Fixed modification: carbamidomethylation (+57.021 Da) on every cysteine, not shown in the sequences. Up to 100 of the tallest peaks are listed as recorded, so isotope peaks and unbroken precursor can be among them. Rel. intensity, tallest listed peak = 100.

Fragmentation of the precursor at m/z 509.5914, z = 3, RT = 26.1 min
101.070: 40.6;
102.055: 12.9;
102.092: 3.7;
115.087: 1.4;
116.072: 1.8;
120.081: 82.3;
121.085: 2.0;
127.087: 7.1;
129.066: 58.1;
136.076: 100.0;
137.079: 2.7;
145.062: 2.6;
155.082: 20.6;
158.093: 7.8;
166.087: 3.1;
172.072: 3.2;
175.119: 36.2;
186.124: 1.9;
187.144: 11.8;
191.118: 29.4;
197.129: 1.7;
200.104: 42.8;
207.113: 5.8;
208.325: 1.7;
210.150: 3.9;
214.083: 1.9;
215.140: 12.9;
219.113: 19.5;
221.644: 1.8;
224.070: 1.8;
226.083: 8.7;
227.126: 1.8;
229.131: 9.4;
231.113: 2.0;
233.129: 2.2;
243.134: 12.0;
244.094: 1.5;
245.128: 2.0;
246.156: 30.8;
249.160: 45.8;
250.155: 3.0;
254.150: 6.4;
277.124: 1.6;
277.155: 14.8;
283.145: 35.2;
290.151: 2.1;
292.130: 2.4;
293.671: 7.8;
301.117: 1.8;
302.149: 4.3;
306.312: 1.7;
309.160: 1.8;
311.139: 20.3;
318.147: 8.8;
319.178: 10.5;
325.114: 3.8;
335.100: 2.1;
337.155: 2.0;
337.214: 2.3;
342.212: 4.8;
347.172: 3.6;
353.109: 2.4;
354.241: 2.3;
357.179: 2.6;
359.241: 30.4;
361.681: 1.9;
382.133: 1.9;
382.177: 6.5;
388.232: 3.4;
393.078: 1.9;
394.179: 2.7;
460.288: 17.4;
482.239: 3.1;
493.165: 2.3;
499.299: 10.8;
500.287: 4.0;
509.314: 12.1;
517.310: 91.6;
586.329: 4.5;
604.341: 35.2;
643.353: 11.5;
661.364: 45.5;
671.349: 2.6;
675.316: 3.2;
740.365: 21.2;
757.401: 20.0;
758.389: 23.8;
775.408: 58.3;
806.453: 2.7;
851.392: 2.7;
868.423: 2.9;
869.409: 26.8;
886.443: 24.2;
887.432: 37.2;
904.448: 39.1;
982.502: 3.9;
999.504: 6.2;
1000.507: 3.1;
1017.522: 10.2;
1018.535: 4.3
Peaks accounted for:
175.119,y(1)+
246.156,y(2)+
359.241,y(3)+
460.288,y(4)+
517.310,y(5)+
604.341,y(6)+
661.364,y(7)+
775.408,y(8)+
904.448,y(9)+
129.066,b(2)+
200.104,b(3)+
347.172,b(4)+
158.093,y(1)-NH3+
229.131,y(2)-NH3+
342.212,y(3)-NH3+
221.644,y(4)-H2O++
499.299,y(5)-H2O+
500.287,y(5)-NH3+
250.155,y(5)-H2O++
586.329,y(6)-H2O+
293.671,y(6)-H2O++
643.353,y(7)-H2O+
757.401,y(8)-H2O+
886.443,y(9)-H2O+
101.070,a(2)+
319.178,a(4)+
145.062,int. GS
172.072,int. NG
187.144,int. TI-CO
191.118,int. AF-CO
197.129,int. TI-H2O
215.140,int. TI
219.113,int. AF
226.083,int. EN-H2O
243.134,int. LE
244.094,int. EN
249.160,int. YL-CO
277.155,int. YL
283.145,int. FY-CO
290.151,int. AAF
301.117,int. ENG
311.139,int. FY
357.179,int. LEN
382.177,int. AFY
102.055,immonium E
120.081,immonium F
136.076,immonium Y
121.085,immonium F 13C
137.079,immonium Y 13C
Top hit: GAAFYLENGSGTIAR (99%)
Modified residues: none; Formula: C67H103N19O22; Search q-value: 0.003; Source protein: Polymorphic outer membrane protein (ACA1_068630, L8HCK8); Location: 159-173; Organism: Acanthamoeba castellanii; Neutral mass: 1525.752 Da; Order not fixed by the main ion series: G1-A2, Y5-L6

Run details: The sample under study is from Acanthamoeba castellanii str. Neff. Conditions of this sample: strain: Neff; material: purified mature cyst walls. Cleavage enzyme: trypsin.